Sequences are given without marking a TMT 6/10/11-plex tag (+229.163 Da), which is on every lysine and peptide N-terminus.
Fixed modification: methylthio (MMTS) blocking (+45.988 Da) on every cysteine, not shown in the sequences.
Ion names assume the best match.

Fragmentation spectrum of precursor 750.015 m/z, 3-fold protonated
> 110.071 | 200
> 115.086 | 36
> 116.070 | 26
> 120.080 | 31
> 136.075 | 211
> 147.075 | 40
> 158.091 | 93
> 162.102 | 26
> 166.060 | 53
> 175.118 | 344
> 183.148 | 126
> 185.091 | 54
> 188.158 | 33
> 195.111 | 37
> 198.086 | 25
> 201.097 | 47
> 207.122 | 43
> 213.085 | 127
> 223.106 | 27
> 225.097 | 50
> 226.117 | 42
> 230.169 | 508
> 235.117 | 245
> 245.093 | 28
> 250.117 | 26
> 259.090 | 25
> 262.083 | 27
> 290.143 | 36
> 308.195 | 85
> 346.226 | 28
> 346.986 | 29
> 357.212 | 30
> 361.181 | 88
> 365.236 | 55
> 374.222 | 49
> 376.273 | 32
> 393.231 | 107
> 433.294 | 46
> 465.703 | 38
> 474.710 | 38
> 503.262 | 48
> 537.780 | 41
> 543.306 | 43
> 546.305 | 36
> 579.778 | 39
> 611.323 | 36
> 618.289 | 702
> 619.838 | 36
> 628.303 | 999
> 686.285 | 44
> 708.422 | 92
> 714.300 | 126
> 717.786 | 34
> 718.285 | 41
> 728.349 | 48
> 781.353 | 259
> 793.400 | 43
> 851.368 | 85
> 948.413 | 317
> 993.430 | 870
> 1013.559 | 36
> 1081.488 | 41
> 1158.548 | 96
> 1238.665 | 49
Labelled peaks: 175.118 [y1], 290.143 [y2], 714.300 [y6], 948.413 [y8], 474.710 [y8^2], 1158.548 [y10], 579.778 [y10^2], 628.303 [y11^2], 374.222 [b2], 503.262 [b3], 618.289 [b4], 781.353 [b5], 993.430 [b7], 158.091 [y1-NH3], 465.703 [y8-H2O^2], 346.226 [a2], 185.091 [PD-CO internal], 195.111 [PP internal], 207.122 [PH-CO internal], 213.085 [PD internal], 225.097 [HS internal], 235.117 [PH internal], 308.195 [PPL internal], 110.071 [H immonium], 136.075 [Y immonium], 230.169 [whole tag]
Call: GSEDYPDPPLPHSYSSDR (99%)
Mods: only the fixed ones; Formula: C95[13C]4H143N24[15N]O35; Theoretical neutral mass: 2247.0283 Da; Cleavages seen: 10 of 17; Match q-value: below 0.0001; Measured neutral mass: 2247.023 Da

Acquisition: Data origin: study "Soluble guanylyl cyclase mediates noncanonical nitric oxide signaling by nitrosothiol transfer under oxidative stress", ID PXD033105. Organisms in this study: Mus musculus and Rattus norvegicus. The proteins were cleaved with trypsin. Measured on Q Exactive HF.